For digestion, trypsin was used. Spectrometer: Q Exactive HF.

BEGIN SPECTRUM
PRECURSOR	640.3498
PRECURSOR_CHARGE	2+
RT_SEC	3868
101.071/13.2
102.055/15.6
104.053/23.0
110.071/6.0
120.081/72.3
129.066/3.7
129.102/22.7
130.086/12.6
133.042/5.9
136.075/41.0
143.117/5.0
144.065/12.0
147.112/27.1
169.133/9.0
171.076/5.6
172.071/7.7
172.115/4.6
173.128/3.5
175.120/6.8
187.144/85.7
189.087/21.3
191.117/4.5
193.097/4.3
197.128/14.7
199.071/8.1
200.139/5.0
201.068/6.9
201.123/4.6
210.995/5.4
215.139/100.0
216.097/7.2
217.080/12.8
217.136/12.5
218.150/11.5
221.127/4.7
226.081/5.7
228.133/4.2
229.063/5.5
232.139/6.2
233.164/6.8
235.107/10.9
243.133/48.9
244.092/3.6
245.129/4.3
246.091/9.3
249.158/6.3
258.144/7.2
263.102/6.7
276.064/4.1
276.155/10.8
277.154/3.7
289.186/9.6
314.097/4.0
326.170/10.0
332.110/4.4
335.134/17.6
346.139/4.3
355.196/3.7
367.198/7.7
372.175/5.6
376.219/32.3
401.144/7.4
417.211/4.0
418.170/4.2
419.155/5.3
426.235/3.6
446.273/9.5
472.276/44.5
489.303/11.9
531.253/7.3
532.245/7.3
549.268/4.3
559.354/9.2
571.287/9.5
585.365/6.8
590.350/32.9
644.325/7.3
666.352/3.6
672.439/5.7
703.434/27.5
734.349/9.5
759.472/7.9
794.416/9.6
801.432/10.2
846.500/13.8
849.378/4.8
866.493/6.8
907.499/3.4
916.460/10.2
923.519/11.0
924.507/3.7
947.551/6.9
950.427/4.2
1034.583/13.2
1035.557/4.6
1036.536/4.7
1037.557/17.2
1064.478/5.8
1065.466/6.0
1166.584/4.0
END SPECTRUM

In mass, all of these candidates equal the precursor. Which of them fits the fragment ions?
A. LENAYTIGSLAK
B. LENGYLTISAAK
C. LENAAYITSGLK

B; LENGYLTISAAK. Looking at matched b and y ions, we get 6 for A, 11 for B and 5 for C.

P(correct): 99%
What each peak is:
- 215.139: a2
- 243.133: b2
- 472.276: y5-NH3
- 136.075: immonium Y
- 590.350: y6
- 376.219: y4
- 703.434: y7
- 147.112: y1
- 129.102: y1-H2O
- 335.134: internal NGY
- 1037.557: y10
- 102.055: immonium E
- 130.086: y1-NH3
- 489.303: y5
- 218.150: y2
- 923.519: y9
- 289.186: y3
- 866.493: y8
- 200.139: y2-H2O
- 201.123: y2-NH3